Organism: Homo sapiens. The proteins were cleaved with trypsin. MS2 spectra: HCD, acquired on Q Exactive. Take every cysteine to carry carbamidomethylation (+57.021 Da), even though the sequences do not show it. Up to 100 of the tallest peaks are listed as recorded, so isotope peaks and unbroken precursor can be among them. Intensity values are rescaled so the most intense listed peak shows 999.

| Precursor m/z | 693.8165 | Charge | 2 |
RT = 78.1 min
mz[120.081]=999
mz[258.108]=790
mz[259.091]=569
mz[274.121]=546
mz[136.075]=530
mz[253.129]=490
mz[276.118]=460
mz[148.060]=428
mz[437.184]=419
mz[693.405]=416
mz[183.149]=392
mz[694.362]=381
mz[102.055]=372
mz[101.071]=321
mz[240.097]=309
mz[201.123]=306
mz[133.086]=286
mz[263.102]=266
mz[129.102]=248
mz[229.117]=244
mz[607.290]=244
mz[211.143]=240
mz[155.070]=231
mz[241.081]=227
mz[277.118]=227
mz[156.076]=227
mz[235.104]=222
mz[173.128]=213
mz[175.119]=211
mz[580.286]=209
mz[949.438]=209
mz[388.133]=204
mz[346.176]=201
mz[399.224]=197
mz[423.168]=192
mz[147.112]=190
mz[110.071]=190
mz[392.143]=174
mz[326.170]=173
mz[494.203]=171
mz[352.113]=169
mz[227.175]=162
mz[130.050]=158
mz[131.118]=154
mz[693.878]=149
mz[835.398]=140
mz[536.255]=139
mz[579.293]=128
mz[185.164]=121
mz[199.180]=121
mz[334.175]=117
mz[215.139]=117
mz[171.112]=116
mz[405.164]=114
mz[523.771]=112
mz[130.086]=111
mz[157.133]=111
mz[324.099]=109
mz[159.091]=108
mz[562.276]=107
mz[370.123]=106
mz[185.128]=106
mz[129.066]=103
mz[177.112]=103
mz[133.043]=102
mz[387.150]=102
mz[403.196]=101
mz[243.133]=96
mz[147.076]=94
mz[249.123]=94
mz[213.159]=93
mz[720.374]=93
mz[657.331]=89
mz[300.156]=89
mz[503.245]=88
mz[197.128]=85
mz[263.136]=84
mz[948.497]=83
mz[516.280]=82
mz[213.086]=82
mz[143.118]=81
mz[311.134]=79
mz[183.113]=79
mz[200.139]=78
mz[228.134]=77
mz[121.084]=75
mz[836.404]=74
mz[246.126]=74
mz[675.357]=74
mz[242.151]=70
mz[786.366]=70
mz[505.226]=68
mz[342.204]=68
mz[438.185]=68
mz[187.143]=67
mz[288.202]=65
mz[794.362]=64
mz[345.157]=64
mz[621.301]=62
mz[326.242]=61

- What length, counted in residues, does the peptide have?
  A total of 11 residues.

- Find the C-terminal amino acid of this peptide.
  That is glutamate (E).

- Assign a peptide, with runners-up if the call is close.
  LCYVALDFEQE
Estimated confidence: almost certain
Alternative assignments: none close

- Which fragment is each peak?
  101.071 is imm. Q, 102.055 is imm. E, 120.081 is imm. F, 121.084 is imm. F M+1, 130.050 is y1-18, 133.043 is imm. C(cam), 136.075 is imm. Y, 148.060 is y1, 246.126 is a2, 258.108 is y2-18, 259.091 is y2-17, 274.121 is b2, 276.118 is y2, 300.156 is int. ALD, 334.175 is int. YVA, 387.150 is y3-18, 388.133 is y3-17, 392.143 is int. DFE, 399.224 is int. VALD, 405.164 is y3, 423.168 is int. CYV, 437.184 is b3, 438.185 is b3 M+1, 494.203 is int. CYVA, 505.226 is int. LDFE, 536.255 is b4, 579.293 is a5, 607.290 is b5, 720.374 is b6, 835.398 is b7, 836.404 is b7 M+1

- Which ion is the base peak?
  The peak at m/z 120.081 is imm. F: the immonium ion of phenylalanine.

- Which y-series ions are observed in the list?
  y1, y2 and y3.

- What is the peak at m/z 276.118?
  m/z: 276.118 | Ion: y2 | Description: the last 2 residues (QE), charge 1+

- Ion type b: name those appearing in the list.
  b2, b3, b4, b5, b6 and b7.